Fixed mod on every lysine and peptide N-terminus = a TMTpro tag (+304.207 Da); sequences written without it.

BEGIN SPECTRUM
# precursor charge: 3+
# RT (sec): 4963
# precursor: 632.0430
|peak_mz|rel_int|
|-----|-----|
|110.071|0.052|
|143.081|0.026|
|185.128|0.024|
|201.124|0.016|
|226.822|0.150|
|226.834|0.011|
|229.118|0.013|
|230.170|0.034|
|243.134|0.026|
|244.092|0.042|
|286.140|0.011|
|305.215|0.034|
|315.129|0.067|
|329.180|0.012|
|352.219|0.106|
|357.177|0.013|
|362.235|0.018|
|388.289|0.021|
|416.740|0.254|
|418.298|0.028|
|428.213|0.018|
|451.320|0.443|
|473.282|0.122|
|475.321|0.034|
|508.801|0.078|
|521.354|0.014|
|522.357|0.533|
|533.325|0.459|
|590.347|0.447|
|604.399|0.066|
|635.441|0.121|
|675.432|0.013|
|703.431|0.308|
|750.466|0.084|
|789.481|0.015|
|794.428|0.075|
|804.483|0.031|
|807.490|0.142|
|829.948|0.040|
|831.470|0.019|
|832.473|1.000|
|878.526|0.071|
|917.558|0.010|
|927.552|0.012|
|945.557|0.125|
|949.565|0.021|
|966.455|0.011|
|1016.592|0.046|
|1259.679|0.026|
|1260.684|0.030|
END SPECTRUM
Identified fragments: 451.320 y1 +K, 522.357 y2 +A, 635.441 y3 +L, 750.466 y4 +D, 807.490 y5 +G, 878.526 y6 +A, 949.565 y7 +A, 362.235 b1 +G, 475.321 b2 +L, 590.347 b3 +D, 703.431 b4 +I, 832.473 b5 +E, 945.557 b6 +L, 1016.592 b7 +A, 1259.679 b10 +AGD, 789.481 y5-H2O, 927.552 b6-H2O, 675.432 a4, 804.483 a5, 917.558 a6, 143.081 int(AA), 185.128 int(LA), 201.124 int(LD-CO), 229.118 int(LD), 243.134 int(IE), 244.092 int(AGD), 286.140 int(GDL), 315.129 int(AAGD), 357.177 int(AGDL), 305.215 whole tag, 1260.684 b10 iso1
Candidate: GLDIELAAGDLAK
How sure: 0.99
Formula: C72[13C]14H146N16[15N]4O26
Calculated mass: 1893.1068 Da
Error: +0.2 ppm
Bonds covered: 12 of 12
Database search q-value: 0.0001
Residues whose order the peaks leave open: none

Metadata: Cleaved with trypsin. Acquisition instrument: Orbitrap Fusion Lumos.